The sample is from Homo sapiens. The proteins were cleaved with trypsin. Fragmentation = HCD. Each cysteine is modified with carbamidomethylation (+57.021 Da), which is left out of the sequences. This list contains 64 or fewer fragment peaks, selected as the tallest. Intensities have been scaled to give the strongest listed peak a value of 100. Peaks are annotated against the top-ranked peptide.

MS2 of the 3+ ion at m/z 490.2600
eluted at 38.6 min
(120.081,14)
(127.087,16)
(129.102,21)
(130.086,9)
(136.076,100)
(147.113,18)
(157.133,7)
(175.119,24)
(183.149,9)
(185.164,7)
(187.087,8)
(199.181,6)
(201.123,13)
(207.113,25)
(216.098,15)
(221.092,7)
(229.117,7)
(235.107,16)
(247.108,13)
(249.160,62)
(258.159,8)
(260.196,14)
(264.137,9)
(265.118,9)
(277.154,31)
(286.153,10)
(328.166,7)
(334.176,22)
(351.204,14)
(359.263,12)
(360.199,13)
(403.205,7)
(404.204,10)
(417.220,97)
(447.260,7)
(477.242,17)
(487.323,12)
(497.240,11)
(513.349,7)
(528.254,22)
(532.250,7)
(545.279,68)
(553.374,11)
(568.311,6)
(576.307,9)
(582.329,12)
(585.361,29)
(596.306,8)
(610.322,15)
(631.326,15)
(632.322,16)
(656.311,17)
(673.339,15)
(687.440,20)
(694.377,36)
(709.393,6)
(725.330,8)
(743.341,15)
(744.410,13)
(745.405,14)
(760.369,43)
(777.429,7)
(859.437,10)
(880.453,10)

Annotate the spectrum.
175.12 [y1 +R], 360.20 [y3 +GQ], 417.22 [y4 +G], 545.28 [y5 +Q], 673.34 [y6 +Q], 760.37 [y7 +S], 859.44 [y8 +V], 277.15 [b2 +YL], 447.26 [b4 +LG], 610.32 [b5 +Y], 709.39 [b6 +V], 286.15 [y2-NH3], 528.25 [y5-NH3], 656.31 [y6-NH3], 743.34 [y7-NH3], 249.16 [a2], 582.33 [a5], 216.10 [int SQ], 221.09 [int GY], 334.18 [int LGY], 136.08 [immonium Y]

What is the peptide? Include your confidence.
YLLGYVSQQGGQR (highly likely, 90%)

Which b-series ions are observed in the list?
b2, b4, b5 and b6.

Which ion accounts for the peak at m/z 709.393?
The signal at m/z 709.393 corresponds to b6, namely the first 6 residues (YLLGYV), charge 1+.

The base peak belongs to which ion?
The signal at m/z 136.076 is annotated immonium Y: the immonium ion of tyrosine.

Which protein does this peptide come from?
Protein fem-1 homolog B (FEM1B, Q9UK73), residues 34 to 46.